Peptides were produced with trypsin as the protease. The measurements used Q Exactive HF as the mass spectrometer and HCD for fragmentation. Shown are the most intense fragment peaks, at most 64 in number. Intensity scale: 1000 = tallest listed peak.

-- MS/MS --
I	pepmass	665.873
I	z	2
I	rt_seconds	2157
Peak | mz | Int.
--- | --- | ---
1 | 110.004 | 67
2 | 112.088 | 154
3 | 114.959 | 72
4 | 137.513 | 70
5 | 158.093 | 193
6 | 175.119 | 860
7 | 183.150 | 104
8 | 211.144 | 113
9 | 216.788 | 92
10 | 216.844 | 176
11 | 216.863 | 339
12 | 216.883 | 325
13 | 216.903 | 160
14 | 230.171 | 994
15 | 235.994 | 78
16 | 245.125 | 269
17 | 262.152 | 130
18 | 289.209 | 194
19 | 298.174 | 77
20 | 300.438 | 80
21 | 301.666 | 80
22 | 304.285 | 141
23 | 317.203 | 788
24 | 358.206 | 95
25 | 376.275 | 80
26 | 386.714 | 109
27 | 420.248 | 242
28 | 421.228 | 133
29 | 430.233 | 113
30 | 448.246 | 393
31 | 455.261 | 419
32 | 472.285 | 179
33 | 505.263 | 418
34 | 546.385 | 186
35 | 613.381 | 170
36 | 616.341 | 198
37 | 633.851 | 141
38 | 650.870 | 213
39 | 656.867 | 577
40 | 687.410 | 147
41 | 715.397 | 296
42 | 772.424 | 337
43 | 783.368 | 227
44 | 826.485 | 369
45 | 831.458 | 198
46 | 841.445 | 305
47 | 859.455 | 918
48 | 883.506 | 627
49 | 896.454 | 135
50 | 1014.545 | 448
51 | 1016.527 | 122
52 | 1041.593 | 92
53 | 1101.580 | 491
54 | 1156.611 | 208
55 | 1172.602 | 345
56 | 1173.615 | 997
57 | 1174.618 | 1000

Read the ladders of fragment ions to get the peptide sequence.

The precursor has m/z 665.873 and charge 2+, which gives a neutral mass of 1329.731 Da.

y ions in order from the C-terminus, measured from water plus a proton (19.018):
y1 175.119: +156.101 = R
y2 262.152: +87.033 = S
y4 472.285: +210.133 = a gap (could be L/I + P, in either order)
y6 616.341: +144.056 = a gap (could be G + S, in either order)
y8 826.485: +210.144 = a gap (could be L/I + P, in either order)
y9 883.506: +57.021 = G
y10 1014.545: +131.039 = M
MH+ exceeds the last y ion by 316.19, corresponding to S with the terminal +229.16

b-ion series, N-terminus onward, starting at 1.007 (a proton):
b1 317.203: +316.196 = S with the terminal +229.16
b2 448.246: +131.043 = M
b3 505.263: +57.017 = G
b5 715.397: +210.134 = a gap (could be L/I + P, in either order)
b6 772.424: +57.027 = G
b7 859.455: +87.031 = S
b(n) 1156.611: +297.156 = an unassigned stretch
From the final b ion to the full peptide (MH+, water subtracted): 156.12 = R

Putting the steps together: [TMT6plex]-SMG(210.134 Da)GS(210.133 Da)SR. This is not a full sequence.

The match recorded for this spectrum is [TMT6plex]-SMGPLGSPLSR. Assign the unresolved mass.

210.134: PL, 210.137 by calculation
210.133: PL, 210.137 by calculation
Its calculated mass is 1329.728 Da, and the precursor gives 1329.731.

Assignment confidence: firm
Labelled peaks: 175.12 y1; 262.15 y2; 472.29 y4; 616.34 y6; 826.49 y8; 883.51 y9; 1014.55 y10; 317.20 b1; 448.25 b2; 505.26 b3; 715.40 b5; 772.42 b6; 859.46 b7; 1156.61 b10; 158.09 y1-NH3; 245.13 y2-NH3; 358.21 y3-NH3; 455.26 y4-NH3; 430.23 b2-H2O; 841.45 b7-H2O; 289.21 a1; 420.25 a2; 687.41 a5; 831.46 a7; 656.87 precursor-H2O^2; 183.15 internal PL-CO; 211.14 internal PL; 298.17 internal SPL; 112.09 imm. R-NH3; 230.17 tag ion